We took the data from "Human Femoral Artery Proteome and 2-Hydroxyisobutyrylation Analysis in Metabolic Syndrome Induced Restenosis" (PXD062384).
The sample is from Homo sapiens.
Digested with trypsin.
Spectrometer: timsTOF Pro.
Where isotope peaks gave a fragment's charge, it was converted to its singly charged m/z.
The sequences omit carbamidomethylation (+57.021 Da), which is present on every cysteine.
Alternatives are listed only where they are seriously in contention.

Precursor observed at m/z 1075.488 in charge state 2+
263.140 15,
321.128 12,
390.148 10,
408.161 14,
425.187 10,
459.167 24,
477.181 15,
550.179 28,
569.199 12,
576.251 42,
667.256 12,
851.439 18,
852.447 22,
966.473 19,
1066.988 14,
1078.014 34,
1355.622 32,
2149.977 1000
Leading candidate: [Acetyl]-MFSCVKPYEDQNYSALR
Conf.: very likely, 90%
Matched intensity: 87% | Bond coverage: 6 of 16 | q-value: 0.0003 | Protein: Calpain-5 (CAPN5, O15484) | Residues: 1-17 | Species: Homo sapiens | Measured neutral mass: 2148.961 Da | Residues whose order the peaks leave open: M1-F2, C4-V5, P7-E9, Q11-R17
Ion assignments: {"321.13": "b2", "390.15": "b3-H2O", "408.16": "b3", "550.18": "b4-H2O", "667.26": "b5", "851.44": "y7", "966.47": "y8", "1066.99": "p-NH3²⁺", "1355.62": "y11", "2149.98": "p"}